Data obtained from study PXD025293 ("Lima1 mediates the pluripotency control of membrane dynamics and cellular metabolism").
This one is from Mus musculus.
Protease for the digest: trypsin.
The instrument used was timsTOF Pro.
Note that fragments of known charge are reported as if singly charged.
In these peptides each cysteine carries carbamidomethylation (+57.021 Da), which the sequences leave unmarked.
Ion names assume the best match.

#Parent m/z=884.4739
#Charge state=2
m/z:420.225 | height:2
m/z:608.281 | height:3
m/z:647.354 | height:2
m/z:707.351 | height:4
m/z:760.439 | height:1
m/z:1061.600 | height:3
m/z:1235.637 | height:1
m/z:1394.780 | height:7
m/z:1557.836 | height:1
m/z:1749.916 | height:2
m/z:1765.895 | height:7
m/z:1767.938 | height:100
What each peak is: y3 +CLK at 420.225 | y5 +NI at 647.354 | y6 +I at 760.439 | y9 +STI at 1061.600 | y12 +PHV at 1394.780 | y13 +Y at 1557.836 | b5 at 608.281 | b6 +V at 707.351 | b11 at 1235.637 | precursor at 1767.938
Possible identities:
1) [Glu->pyro-Glu]-EVYPHVSTIINICLK - leaning